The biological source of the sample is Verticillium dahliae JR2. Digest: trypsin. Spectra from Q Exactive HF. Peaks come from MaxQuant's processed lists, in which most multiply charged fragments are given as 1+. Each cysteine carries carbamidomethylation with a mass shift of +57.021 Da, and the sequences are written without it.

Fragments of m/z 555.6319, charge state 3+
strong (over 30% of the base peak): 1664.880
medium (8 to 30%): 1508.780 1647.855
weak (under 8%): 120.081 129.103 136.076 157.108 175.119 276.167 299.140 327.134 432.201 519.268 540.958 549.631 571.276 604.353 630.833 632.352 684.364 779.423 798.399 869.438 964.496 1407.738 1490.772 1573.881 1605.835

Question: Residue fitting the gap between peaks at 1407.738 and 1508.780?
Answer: The residue matching the gap of 101.042 is threonine (T), residue mass 101.048.

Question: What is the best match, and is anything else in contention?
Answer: RTFNLFANLRPCR - very strong

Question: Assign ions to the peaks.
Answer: 1664.88 prec, 1508.78 y12, 120.08 imm F, 632.35 b5, 519.27 b4, 432.20 y3, 1490.77 b12, 175.12 y1, 869.44 y7-NH3, 1407.74 y11, 798.40 y6-NH3, 964.50 b8, 549.63 prec-H2O 3+, 684.36 y5-NH3, 630.83 y10 2+, 604.35 a5, 157.11 y1-H2O, 779.42 b6, 571.28 y4-NH3

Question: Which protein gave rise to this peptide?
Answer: Isocitrate dehydrogenase [NAD] subunit 2, mitochondrial (BJF96_g2407, A0A2J8E643), residues 135 to 147 (other genes whose proteins hold it: 1).